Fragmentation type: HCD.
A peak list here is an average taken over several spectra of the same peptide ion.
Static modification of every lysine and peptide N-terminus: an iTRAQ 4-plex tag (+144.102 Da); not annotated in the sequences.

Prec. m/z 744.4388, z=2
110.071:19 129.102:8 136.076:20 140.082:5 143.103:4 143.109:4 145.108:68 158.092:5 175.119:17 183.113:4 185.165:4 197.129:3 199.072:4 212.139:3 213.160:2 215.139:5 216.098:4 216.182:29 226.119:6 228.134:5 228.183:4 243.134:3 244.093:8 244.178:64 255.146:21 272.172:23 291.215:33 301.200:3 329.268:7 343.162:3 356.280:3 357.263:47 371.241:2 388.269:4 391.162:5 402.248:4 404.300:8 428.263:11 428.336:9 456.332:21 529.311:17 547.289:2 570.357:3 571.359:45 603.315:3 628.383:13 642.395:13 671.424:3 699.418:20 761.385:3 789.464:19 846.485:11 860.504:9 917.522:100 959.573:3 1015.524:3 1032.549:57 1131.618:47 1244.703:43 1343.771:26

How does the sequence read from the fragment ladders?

The precursor at m/z 744.4388, charge 2+, has a neutral mass of 1486.863 Da.

Take water plus a proton (19.018) as the start and read the y series from the C-terminus:
y1 175.119: +156.101 = R
y2 272.172: +97.053 = P
y3 371.241: +99.069 = V
y4 428.263: +57.022 = G
y5 529.311: +101.048 = T
y6 642.395: +113.084 = L/I
y7 789.464: +147.069 = F
y8 860.504: +71.040 = A
y9 917.522: +57.018 = G
y10 1032.549: +115.027 = D
y11 1131.618: +99.069 = V
y12 1244.703: +113.085 = L/I
Remaining mass between the last y ion and MH+: 243.17 = V with the terminal +144.10

Start at 1.007 (a proton) and follow the b series from the N-terminus:
b1 244.178: +243.171 = V with the terminal +144.10
b2 357.263: +113.085 = L/I
b3 456.332: +99.069 = V
b4 571.359: +115.027 = D
b5 628.383: +57.024 = G
b6 699.418: +71.035 = A
b7 846.485: +147.067 = F
b8 959.573: +113.088 = L/I

Matched peptide: VIVDGAFITGVPR. Calculated mass: 1486.863 Da. The mass differences alone cannot distinguish L from I.

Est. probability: 0.99
Peak assignments:
intact tag	145.108
y1-17	158.092
y1	175.119
int IV-28	185.165
int VP	197.129
int IV	213.160
int IT	215.139
a1	216.182
int DGA	244.093
b1	244.178
y2-17	255.146
y2	272.172
a2	329.268
int VDGA	343.162
b2	357.263
y3	371.241
int DGAF	391.162
y4	428.263
a3	428.336
b3	456.332
y5	529.311
b4	571.359
b5	628.383
y6	642.395
a6	671.424
b6	699.418
y7	789.464
b7	846.485
y8	860.504
y9	917.522
b8	959.573
y10-17	1015.524
y10	1032.549
y11	1131.618
y12	1244.703